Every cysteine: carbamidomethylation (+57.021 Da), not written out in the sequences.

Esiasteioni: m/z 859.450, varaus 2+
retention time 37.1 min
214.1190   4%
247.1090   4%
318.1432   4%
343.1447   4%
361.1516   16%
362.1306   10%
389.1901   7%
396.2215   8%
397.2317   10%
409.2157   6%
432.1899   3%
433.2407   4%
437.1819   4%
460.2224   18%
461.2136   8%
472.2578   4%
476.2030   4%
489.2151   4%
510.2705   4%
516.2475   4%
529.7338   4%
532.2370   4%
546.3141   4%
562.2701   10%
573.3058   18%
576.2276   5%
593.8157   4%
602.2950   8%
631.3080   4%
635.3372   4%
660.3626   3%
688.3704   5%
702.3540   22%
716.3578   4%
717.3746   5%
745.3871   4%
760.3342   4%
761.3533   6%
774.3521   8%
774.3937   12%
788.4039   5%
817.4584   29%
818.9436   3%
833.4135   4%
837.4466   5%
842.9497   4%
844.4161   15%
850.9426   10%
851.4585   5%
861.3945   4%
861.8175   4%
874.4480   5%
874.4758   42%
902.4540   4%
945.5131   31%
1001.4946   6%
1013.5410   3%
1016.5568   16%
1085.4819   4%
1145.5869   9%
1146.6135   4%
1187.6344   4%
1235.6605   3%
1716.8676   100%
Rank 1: AAAM[Oxidation]VLEAAGPPLTYAR
Conf.: confident, 99%
Lower-ranked matches: none
Chemical formula: C76H124N20O23S
Calculated monoisotopic mass: 1716.8869 Da
Protein's organism: Caulobacter vibrioides
Assigned peaks: y3 (409.22); y4 (510.27); y7 (817.46); y8 (874.48); y9 (945.51); y10 (1016.56); y11 (1145.59); y15(2+) (788.40); b3 (214.12); b4 (361.15); b5 (460.22); b6 (573.31); b7 (702.35); b9 (844.42); b4-H2O (343.14); b5-CH4SO (396.22); b10-CH4SO (837.45); precursor-NH3(2+) (850.94); int M[Oxidation]V (247.11)

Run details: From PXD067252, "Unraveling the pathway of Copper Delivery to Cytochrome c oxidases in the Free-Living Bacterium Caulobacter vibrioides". Sample source (organism): Caulobacter vibrioides NA1000. Conditions of this sample: strain: NA1000; material: whole cells. Enzymatic digestion was performed using trypsin. Spectra were acquired on timsTOF Pro.